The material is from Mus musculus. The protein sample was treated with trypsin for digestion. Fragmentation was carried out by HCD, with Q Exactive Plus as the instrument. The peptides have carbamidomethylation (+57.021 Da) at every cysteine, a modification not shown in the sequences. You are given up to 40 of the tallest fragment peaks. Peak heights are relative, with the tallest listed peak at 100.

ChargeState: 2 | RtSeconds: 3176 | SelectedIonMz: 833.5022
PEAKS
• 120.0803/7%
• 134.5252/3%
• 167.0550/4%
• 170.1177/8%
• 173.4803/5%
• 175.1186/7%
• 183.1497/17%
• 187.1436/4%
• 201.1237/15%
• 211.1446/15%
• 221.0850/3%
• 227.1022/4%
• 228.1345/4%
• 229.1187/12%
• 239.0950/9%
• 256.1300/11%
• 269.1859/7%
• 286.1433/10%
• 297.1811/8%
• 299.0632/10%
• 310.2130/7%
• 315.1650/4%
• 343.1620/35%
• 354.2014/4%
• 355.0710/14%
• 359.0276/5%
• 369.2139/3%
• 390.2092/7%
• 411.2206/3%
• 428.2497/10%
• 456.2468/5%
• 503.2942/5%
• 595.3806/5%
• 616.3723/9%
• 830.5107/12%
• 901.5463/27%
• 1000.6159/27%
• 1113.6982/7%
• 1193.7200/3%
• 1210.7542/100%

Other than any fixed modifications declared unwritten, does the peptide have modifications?
Yes; hydroxyisobutyrylation on K10.

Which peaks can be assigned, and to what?
y1 175.1186 | int LP-CO 183.1497 | a2 201.1237 | int LP 211.1446 | int LN 228.1345 | b2 229.1187 | b3 286.1433 | int PIV 310.2130 | a4 315.1650 | b4 343.1620 | y3 390.2092 | a5 428.2497 | b5 456.2468 | y4 503.2942 | int PIVAK[+86.0368] 595.3806 | y5 616.3723 | y6 830.5107 | y7 901.5463 | y8 1000.6159 | y9 1113.6982 | y10-NH3 1193.7200 | y10 1210.7542

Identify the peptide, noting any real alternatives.
DLGGLPIVAK[+86.0368]ILNTR
Assignment confidence: 90%
Runners-up: nothing close

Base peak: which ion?
The peak at m/z 1210.7542 is y10: the last 10 residues (PIVAKILNTR), charge 1+.

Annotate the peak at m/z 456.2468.
You are looking at b5 at m/z 456.2468, which corresponds to the first 5 residues (DLGGL), charge 1+.

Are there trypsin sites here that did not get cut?
No.